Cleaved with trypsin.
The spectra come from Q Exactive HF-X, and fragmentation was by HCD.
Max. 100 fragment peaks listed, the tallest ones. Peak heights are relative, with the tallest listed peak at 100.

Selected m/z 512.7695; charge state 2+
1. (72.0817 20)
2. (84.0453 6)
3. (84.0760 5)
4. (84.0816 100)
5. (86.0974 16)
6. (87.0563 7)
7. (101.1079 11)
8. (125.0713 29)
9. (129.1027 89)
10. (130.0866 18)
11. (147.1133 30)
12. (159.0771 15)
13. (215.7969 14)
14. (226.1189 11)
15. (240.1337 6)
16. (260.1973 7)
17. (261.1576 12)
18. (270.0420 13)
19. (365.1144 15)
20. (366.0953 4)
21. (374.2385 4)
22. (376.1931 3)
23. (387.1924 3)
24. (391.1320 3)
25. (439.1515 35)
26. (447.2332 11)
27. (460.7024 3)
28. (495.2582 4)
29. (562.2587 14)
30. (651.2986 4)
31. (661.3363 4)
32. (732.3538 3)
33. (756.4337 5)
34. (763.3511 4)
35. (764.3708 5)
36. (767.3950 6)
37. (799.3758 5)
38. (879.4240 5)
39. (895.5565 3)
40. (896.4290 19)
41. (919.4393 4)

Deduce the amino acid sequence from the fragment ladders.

The precursor appears at m/z 512.7695 with charge 2+; its neutral mass is 1023.524 Da.

y series, C-terminal end first, starting from the mass of water plus a proton (19.018):
y1 147.1133: +128.0955 = K
y2 261.1576: +114.0443 = N
y3 374.2385: +113.0809 = L/I
y(n) 767.3950: +393.1565 = an open gap
y(n) 896.4290: +129.0340 = E
Gap between the last y ion and the whole peptide (MH+): 128.10 = K

b series, read from the N-terminus, starting from a proton (1.007):
b(n) 387.1924: +386.1851 = an open gap
b(n) 651.2986: +264.1062 = a gap, perhaps T + Y
b(n) 764.3708: +113.0722 = L/I
(MH+ - H2O) less the final b ion: 242.15 = a gap, perhaps K + N

b 387.1924 plus y 767.3950 differs from the neutral mass plus two protons by 129.05 = E

Together the steps give KEE[gap 264.1062]LNK, with each open stretch written as its mass. I and L are not distinguished.

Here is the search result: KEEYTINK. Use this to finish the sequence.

YT weighs 264.111, for the gap of 264.1062.
The peptide's calculated mass is 1023.524 Da.

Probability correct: 0.99
Fragment annotation:
84.05 → E-H2O immonium
84.08 → K-NH3 immonium
86.10 → L/I immonium
87.06 → N immonium
101.11 → a1
129.10 → y1-H2O
130.09 → y1-NH3
147.11 → y1
240.13 → b2-H2O
261.16 → y2
374.24 → y3
387.19 → b3
651.30 → b5
764.37 → b6
767.40 → y6
879.42 → y7-NH3
896.43 → y7